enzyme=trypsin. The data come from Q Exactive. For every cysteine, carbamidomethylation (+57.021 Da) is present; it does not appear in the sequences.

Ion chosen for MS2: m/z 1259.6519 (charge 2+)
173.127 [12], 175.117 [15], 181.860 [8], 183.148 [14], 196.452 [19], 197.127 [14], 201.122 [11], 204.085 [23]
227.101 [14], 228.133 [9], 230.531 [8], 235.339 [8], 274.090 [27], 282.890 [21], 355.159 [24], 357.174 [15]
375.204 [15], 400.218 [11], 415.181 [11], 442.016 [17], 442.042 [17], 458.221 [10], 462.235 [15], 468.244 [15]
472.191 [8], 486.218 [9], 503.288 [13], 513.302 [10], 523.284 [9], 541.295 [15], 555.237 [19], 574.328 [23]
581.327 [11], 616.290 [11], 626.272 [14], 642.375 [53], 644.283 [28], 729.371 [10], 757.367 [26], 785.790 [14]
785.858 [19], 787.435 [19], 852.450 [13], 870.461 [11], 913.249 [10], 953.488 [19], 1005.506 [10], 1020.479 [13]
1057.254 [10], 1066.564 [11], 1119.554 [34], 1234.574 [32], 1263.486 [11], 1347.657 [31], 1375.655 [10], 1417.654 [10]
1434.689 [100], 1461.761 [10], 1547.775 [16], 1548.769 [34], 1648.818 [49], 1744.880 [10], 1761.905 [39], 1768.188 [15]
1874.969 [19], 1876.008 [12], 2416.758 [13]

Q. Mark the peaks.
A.
175.117  y1 +R
503.288  y4 +TQV
574.328  y5 +A
787.435  y8 +GGV
1005.506  y10 +SM
1119.554  y11 +N
1234.574  y12 +D
1347.657  y13 +L
1434.689  y14 +S
1547.775  y15 +I
1648.818  y16 +T
1761.905  y17 +L
1874.969  y18 +I
415.181  b4
486.218  b5 +A
644.283  b7 +SA
757.367  b8 +I
1417.654  y14-NH3
1744.880  y17-NH3
555.237  b6-H2O
626.272  b7-H2O
953.488  b10-H2O
1066.564  b11-H2O
458.221  a5
616.290  a7
729.371  a8
173.127  int IS-CO
201.122  int IS
228.133  int QV
400.218  int VATQ

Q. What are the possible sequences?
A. DELGASAILTISLDNSMGGVATQVR
Match confidence: probable

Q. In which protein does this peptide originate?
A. Scinderin like a (scinla, A0A671V506), residues 444 to 468.

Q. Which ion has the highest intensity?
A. m/z 1434.689: y14, the last 14 residues (SLDNSMGGVATQVR), charge 1+.

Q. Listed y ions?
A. y1, y4, y5, y8, y10, y11, y12, y13, y14, y15, y16, y17 and y18.